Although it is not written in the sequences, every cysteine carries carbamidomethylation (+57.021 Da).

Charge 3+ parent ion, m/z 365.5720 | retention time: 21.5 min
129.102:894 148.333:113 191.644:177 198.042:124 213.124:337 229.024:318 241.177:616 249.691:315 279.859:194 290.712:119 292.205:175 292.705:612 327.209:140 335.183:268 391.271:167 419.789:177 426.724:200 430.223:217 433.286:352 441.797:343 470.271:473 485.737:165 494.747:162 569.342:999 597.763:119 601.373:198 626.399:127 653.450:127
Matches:
1. KKVAVVRTPP (0.99)
Chemical formula: C50H91N15O12
Monoisotopic mass: 1093.6972 Da
Precursor error: -2.7 ppm
Explained intensity: 43%
Backbone bonds with an ion: 5 of 9
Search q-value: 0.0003
Organism: Homo sapiens
Stretches of unproven order: V3-V5
Interpreted peaks: 129.102 b2++, 213.124 y2, 391.271 b7++, 433.286 b8-NH3++, 441.797 b8++, 470.271 y4, 569.342 y5

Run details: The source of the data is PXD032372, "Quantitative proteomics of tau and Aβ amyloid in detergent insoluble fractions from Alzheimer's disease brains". Sample species: Homo sapiens. Recorded for this sample: material: frontal cortex; clinical group: Alzheimer's disease. The peptides come from proteins digested with Lys-N. Mass spectrometer: Orbitrap Eclipse. Fragmentation method: HCD.